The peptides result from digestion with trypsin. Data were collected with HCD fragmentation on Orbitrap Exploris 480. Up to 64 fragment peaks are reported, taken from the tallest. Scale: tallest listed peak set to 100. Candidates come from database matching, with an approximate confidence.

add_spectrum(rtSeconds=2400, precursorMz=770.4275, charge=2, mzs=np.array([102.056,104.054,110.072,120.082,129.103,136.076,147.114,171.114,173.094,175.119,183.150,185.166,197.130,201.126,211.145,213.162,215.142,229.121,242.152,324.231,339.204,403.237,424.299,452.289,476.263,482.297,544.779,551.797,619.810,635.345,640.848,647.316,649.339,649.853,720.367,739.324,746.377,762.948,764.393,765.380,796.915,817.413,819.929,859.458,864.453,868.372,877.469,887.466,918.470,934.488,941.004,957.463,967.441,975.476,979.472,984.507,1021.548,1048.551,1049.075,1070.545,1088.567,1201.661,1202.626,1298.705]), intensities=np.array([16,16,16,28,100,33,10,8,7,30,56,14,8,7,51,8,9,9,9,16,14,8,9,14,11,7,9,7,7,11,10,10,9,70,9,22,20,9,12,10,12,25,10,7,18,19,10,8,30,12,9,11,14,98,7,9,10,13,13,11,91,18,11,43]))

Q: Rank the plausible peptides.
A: AGIPILGTAVEDIDR (very high, 99%)

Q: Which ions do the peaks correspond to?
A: 175.119 is y(1) | 403.237 is y(3) | 647.316 is y(5) | 746.377 is y(6) | 817.413 is y(7) | 918.470 is y(8) | 975.476 is y(9) | 1088.567 is y(10) | 544.779 is y(10)++ | 1201.661 is y(11) | 1298.705 is y(12) | 649.853 is y(12)++ | 242.152 is b(3) | 339.204 is b(4) | 452.289 is b(5) | 957.463 is y(9)-H2O | 1070.545 is y(10)-H2O | 640.848 is y(12)-H2O++ | 171.114 is int(GI) | 173.094 is int(TA) | 183.150 is int(IP-CO) | 201.126 is int(VE-CO) | 211.145 is int(IP) | 229.121 is int(VE) | 324.231 is int(IPI) | 102.056 is immonium E

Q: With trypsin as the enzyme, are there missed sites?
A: Zero missed sites.

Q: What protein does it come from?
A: Carbamoyl phosphate synthase large chain (carB, A0A1M6BTE4, Desulfofundulus thermosubterraneus), residues 650 to 664.

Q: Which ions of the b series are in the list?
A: b3, b4 and b5.

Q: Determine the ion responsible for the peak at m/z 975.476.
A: The peak at m/z 975.476 belongs to y(9), i.e. the last 9 residues (GTAVEDIDR), charge 1+.